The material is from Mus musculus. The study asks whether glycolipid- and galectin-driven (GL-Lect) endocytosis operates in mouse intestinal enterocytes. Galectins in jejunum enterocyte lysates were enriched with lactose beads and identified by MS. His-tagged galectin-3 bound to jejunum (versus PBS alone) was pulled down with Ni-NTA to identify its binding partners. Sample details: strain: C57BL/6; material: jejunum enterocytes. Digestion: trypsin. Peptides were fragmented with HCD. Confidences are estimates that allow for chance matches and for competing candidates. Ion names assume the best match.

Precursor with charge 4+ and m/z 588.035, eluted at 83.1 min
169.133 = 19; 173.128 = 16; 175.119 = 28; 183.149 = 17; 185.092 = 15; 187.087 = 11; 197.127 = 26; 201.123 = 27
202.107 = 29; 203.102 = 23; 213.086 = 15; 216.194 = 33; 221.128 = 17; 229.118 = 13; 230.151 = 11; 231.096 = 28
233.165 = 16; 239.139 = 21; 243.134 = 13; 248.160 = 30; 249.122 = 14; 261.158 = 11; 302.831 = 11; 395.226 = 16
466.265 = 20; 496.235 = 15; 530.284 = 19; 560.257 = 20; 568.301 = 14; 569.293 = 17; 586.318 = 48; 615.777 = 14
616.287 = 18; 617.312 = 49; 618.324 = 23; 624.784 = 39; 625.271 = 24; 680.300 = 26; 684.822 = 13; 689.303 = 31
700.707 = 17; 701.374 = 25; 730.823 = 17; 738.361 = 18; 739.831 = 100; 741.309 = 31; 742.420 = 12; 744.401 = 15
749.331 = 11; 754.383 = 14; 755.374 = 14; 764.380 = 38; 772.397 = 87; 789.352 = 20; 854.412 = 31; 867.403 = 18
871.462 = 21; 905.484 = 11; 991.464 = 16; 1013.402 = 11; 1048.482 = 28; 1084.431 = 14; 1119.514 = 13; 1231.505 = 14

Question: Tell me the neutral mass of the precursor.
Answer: 2348.111 Da = 4 × (m/z − 1.00728).

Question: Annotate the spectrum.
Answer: internal-SL-CO at 173.128, internal-SL at 201.123, internal-TE-CO at 203.102, internal-TE-H2O at 213.086, internal-FT-CO at 221.128, y2-H2O at 230.151, internal-TE at 231.096, internal-LE at 243.134, y2 at 248.160, internal-FT at 249.122, y3 at 395.226, y4 at 466.265, y8²⁺ at 496.235, y10²⁺ at 560.257, b5-H2O at 568.301, b5-NH3 at 569.293, b5 at 586.318, y11-H2O²⁺ at 615.777, y11²⁺ at 624.784, y12-H2O²⁺ at 680.300, y12²⁺ at 689.303, y13-H2O²⁺ at 730.823, y13²⁺ at 739.831, y6 at 741.309, a6 at 744.401, b6-H2O at 754.383, b6-NH3 at 755.374, b6 at 772.397, y14²⁺ at 789.352, y7 at 854.412, b7 at 871.462, y8 at 991.464, y9 at 1048.482, y10 at 1119.514

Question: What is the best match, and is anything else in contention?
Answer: KSLEQWVTEEAGHLC[+57.0215]DAFTK (almost certain)

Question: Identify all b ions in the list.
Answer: b5, b6 and b7.

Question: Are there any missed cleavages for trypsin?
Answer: Missed cleavage count: 1; located after K1.

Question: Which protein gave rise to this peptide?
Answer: Cytochrome P450 2D26 (Cyp2d26, Q8CIM7), residues 150 to 169.